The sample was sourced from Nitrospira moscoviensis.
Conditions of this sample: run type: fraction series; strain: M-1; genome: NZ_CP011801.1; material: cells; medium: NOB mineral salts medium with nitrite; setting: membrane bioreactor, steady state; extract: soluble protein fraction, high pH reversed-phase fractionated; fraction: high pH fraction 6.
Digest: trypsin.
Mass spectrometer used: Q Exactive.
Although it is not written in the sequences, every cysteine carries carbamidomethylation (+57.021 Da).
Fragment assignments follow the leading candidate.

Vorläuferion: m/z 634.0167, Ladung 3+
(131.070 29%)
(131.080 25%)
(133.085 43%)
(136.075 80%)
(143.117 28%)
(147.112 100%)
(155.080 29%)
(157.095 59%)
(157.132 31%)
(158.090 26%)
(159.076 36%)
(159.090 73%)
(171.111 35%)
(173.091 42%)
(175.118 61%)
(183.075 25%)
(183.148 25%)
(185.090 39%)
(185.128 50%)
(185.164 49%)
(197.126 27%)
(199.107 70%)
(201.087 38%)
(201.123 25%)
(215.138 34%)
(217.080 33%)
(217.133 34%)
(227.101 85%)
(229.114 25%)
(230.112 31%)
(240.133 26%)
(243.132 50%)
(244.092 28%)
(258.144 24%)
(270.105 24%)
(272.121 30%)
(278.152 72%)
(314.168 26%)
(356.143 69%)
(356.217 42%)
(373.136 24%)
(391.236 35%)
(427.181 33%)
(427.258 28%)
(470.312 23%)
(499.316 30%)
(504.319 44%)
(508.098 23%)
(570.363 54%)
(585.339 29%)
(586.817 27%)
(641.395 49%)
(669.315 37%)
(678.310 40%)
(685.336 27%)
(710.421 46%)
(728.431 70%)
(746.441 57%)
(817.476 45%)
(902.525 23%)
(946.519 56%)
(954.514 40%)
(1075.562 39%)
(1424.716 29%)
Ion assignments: 147.112 = y1+ +K, 278.152 = y2+ +M, 391.236 = y3+ +I, 504.319 = y4+ +L, 746.441 = y6+ +IE, 817.476 = y7+ +A, 946.519 = y8+ +E, 1075.562 = y9+ +E, 586.817 = y10++ +P, 499.316 = b5+, 570.363 = b6+ +A, 641.395 = b7+ +A, 728.431 = b8+ +S, 954.514 = b10+ +PE, 710.421 = b8-H2O+, 230.112 = internal-SAA, 240.133 = internal-VSA-H2O, 258.144 = internal-VSA, 314.168 = internal-EAI, 356.143 = internal-PEE, 356.217 = internal-IEL, 427.181 = internal-PEEA
Top candidate: KLVSAAASPEEAIELIMK
Conf.: 99%
Not ruled out: none
Mods: none
Molecular formula: C84H146N20O27S
Backbone bonds with an ion: 12 of 17
Source protein: Cytochrome (NITMOv2_4827, A0A0K2GJR4)
Protein positions: 141-158
Taxon: Nitrospira moscoviensis
Measured neutral mass: 1899.028 Da
Order not shown by the fragments: K1-A5, I13-E14